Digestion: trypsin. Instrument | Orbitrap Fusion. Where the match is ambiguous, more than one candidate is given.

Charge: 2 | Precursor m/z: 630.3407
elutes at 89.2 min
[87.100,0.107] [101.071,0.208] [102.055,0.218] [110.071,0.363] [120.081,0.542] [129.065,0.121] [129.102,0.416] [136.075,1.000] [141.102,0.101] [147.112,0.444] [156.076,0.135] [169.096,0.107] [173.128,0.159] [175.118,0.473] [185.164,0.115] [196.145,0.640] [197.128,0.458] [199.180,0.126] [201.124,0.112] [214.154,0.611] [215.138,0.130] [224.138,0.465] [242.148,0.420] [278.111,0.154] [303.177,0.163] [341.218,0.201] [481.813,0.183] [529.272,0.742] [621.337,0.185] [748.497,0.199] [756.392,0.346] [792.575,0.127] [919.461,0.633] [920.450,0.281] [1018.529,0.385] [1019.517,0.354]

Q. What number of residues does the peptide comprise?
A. Residue count: 10.

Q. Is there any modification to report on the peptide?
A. Nope.

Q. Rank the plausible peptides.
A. QLVYNLPEQR 99%

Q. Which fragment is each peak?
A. {"y1 +R": 175.118, "y2 +Q": 303.177, "y4 +PE": 529.272, "y6 +NL": 756.392, "y7 +Y": 919.461, "y8 +V": 1018.529, "b2 +QL": 242.148, "b3 +V": 341.218, "b2-H2O": 224.138, "a1": 101.071, "a2": 214.154, "precursor-H2O^2": 621.337, "int(YN)": 278.111, "immonium E": 102.055, "immonium Y": 136.075}